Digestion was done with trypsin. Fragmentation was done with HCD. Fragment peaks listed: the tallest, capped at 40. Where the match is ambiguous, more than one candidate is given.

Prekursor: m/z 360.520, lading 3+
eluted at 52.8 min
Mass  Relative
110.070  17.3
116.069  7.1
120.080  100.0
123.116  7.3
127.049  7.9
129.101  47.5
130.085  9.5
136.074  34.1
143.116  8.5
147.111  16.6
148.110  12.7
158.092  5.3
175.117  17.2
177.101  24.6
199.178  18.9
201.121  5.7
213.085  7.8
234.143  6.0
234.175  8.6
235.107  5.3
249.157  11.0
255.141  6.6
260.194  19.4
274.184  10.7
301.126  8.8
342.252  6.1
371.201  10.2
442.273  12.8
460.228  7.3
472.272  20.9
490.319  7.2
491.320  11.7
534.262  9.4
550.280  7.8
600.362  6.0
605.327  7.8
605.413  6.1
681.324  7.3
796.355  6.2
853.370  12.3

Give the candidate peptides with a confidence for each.
LLGDFYHSK, 90%

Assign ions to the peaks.
120.080 (imm. F) | 129.101 (y1-H2O) | 136.074 (imm. Y) | 177.101 (y3-H2O++) | 199.178 (a2) | 110.070 (imm. H) | 147.111 (y1) | 853.370 (y7) | 371.201 (y3) | 130.085 (y1-NH3) | 534.262 (y4) | 301.126 (YH internal) | 681.324 (y5) | 796.355 (y6) | 234.143 (y2)